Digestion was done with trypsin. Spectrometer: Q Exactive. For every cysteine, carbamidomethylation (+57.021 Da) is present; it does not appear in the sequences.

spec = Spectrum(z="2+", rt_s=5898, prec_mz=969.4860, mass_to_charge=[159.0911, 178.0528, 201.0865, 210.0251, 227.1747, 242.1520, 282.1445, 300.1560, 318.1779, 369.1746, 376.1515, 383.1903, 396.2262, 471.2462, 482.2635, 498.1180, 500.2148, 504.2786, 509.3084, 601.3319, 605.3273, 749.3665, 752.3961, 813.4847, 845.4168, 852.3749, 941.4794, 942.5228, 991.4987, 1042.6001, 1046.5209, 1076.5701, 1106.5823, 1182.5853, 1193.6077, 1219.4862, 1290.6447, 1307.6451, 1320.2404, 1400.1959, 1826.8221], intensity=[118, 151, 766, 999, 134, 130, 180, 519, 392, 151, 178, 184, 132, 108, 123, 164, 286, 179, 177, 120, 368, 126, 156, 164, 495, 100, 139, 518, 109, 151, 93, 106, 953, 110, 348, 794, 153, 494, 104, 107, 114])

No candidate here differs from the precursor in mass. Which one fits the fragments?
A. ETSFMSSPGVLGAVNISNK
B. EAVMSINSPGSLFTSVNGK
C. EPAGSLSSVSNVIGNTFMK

Which one? B, EAVMSINSPGSLFTSVNGK. b and y ions matched: 0 for A, 8 for B and 1 for C.

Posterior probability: 99%
Labelled peaks:
318.1779  y3
504.2786  y5
605.3273  y6
752.3961  y7
1106.5823  y11
1193.6077  y12
201.0865  b2
300.1560  b3
1290.6447  y13-NH3
282.1445  b3-H2O
500.2148  b5-H2O